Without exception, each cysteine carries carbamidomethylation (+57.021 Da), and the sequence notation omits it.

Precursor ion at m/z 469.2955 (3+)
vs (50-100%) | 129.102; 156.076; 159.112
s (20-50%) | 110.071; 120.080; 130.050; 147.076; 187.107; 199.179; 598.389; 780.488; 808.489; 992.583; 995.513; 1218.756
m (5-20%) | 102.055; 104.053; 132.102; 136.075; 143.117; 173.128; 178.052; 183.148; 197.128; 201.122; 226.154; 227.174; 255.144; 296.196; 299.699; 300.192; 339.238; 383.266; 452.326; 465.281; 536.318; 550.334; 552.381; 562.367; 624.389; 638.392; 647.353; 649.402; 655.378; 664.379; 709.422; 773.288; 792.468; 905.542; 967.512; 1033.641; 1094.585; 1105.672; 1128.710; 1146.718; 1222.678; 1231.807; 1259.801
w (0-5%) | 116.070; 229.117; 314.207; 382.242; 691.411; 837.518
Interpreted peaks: 147.076 [y1], 598.389 [y5], 299.699 [y5²⁺], 709.422 [b6], 808.489 [b7], 905.542 [b8], 1033.641 [b9], 1146.718 [b10], 1259.801 [b11], 130.050 [y1-NH3], 562.367 [b5-H2O], 691.411 [b6-H2O], 1128.710 [b10-H2O], 197.128 [a2], 1231.807 [a11], 102.055 [imm. E]
Best match: (pyro)-QLKKVEVPKLLQ
Estimated confidence: 0.99
Bonds covered: 6 of 11; Stretches of unproven order: Q1-E6

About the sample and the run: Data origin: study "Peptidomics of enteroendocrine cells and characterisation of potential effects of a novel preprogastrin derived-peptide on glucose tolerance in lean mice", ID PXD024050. Sample species: Mus musculus. Protease: none. The measurements were made on Q Exactive.